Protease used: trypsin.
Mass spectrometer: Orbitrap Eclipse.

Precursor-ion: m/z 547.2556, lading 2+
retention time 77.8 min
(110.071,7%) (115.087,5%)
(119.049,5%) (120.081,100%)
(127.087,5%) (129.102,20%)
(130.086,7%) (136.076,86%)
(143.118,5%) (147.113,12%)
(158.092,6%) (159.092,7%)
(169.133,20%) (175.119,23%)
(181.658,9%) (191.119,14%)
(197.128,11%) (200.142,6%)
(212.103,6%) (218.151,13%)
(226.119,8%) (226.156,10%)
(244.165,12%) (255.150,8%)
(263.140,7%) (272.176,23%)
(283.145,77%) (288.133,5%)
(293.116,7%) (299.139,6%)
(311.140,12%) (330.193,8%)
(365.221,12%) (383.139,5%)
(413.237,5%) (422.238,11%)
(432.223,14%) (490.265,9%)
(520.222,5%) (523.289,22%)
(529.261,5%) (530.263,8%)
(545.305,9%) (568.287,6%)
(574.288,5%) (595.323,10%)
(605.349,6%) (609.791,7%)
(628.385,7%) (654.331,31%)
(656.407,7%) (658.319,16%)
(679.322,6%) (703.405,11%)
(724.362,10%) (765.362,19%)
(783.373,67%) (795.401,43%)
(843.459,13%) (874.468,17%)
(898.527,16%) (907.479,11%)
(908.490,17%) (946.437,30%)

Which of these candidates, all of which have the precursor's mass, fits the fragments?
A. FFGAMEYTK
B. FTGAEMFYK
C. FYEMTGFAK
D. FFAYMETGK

Option C, FYEMTGFAK.

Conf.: 99%
Fragment matches:
120.081 imm F
129.102 y1-H2O
130.086 y1-NH3
136.076 imm Y
147.113 y1
200.142 y2-H2O
218.151 y2
283.145 a2
293.116 internal YE
311.140 b2
365.221 y3
422.238 y4
523.289 y5
654.331 y6
765.362 y7-H2O
783.373 y7
946.437 y8